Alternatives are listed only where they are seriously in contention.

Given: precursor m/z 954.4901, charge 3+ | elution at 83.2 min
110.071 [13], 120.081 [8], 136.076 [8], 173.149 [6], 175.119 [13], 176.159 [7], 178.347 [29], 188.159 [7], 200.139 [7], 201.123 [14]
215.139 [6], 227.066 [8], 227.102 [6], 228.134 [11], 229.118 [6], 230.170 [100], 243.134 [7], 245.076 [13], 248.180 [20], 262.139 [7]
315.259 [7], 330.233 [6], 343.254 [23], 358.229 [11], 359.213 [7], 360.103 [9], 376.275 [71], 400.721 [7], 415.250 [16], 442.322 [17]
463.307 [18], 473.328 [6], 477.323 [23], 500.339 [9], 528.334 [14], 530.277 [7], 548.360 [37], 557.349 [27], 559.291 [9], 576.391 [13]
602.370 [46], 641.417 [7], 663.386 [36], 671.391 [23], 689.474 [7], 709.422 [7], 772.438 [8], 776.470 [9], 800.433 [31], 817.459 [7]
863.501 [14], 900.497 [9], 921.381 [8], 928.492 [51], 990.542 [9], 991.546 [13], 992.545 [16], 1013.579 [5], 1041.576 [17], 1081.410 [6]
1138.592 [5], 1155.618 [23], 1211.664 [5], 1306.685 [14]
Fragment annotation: [(376.28, "y1 +K[TMT6plex]"), (477.32, "y2 +T"), (548.36, "y3 +A"), (663.39, "y4 +D"), (776.47, "y5 +I"), (863.50, "y6 +S"), (992.55, "y7 +E"), (343.25, "b1 +[TMT6plex]-L"), (442.32, "b2 +V"), (557.35, "b3 +D"), (671.39, "b4 +N"), (800.43, "b5 +E"), (928.49, "b6 +Q"), (1041.58, "b7 +L"), (1155.62, "b8 +N"), (1138.59, "b8-NH3"), (315.26, "a1"), (772.44, "a5"), (900.50, "a6"), (1013.58, "a7"), (200.14, "int(LN-CO)"), (201.12, "int(SI)"), (215.14, "int(LE-CO)"), (227.07, "int(ED-H2O)"), (228.13, "int(LN)"), (229.12, "int(DI)"), (243.13, "int(LE)"), (245.08, "int(ED)"), (360.10, "int(DED)"), (230.17, "cleaved tag")]
Best hit: [TMT6plex]-LVDNEQLNLEDEDIESIDATK[TMT6plex]
Confidence in the match: very strong, 99%
Modifications: a TMT 6/10/11-plex tag on the N-terminus and a TMT 6/10/11-plex tag on K21 | Calculated mass: 2860.4595 Da | Error: -3.9 ppm | Explained intensity: 63% | Organism: Homo sapiens
Probable co-eluting peptide: [TMT6plex]-QGILSFDLSDPEK[TMT6plex] (2+), giving b2 415.25, b3 528.33, y3 602.37, b4 641.42, b7 990.54

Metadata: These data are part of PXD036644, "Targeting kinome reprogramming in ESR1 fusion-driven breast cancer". The study's record names Homo sapiens and Mus musculus. Recorded for this sample: material: patient-derived xenograft tumor; clinical group: ER-positive breast cancer; fraction: 05. The enzyme used for digestion was trypsin. These are HCD spectra acquired on LTQ Orbitrap.